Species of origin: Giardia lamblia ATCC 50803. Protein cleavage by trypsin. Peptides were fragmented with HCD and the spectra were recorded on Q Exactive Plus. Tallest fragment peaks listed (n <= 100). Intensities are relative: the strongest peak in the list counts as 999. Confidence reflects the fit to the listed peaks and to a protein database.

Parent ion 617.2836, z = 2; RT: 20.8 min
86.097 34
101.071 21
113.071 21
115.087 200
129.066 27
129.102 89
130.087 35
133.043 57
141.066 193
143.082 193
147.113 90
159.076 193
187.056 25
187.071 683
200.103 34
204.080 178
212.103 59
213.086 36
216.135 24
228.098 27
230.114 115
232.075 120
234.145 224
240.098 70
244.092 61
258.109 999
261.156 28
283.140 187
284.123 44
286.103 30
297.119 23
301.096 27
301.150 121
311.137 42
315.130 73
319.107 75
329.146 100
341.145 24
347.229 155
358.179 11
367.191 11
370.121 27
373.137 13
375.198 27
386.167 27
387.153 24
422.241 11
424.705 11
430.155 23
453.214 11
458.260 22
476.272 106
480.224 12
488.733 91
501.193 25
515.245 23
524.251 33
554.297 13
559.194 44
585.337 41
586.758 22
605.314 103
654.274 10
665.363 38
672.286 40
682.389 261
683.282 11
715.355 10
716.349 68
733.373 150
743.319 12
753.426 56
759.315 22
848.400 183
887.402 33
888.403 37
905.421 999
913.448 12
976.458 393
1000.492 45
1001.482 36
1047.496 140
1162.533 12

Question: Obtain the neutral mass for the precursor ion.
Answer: Using (m/z − 1.00728) × 2, the mass is 1232.553 Da.

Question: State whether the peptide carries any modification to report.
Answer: None to report.

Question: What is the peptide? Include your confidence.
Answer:
* ADAAGDQEELSK, 99%

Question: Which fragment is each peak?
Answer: 258.11: b3, 905.42: y8, 187.07: b2, 976.46: y9, 234.15: y2, 115.09: internal AA-CO, 143.08: internal AA, 159.08: a2, 848.40: y7, 347.23: y3, 733.37: y6, 1047.50: y10, 301.15: a4, 230.11: a3, 476.27: y4, 605.31: y5, 329.15: b4, 488.73: y9++, 147.11: y1, 129.10: y1-H2O, 315.13: internal DAAG, 240.10: b3-H2O, 716.35: y6-NH3, 244.09: internal DQ, 311.14: b4-H2O, 888.40: y8-NH3, 130.09: y1-NH3, 200.10: internal AAG, 86.10: imm(L/I), 524.25: y10++, 386.17: b5, 129.07: internal AG, 501.19: b6, 216.14: y2-H2O, 387.15: internal QEE, 430.16: internal GDQE, 515.25: y10-H2O++, 458.26: y4-H2O, 101.07: imm(Q), 373.14: internal DQE, 1162.53: y11, 480.22: y9-NH3++, 424.71: y7++, 367.19: y6++, 453.21: y8++

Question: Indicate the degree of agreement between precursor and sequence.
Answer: The computed m/z is 617.2833; the error is therefore +0.5 ppm.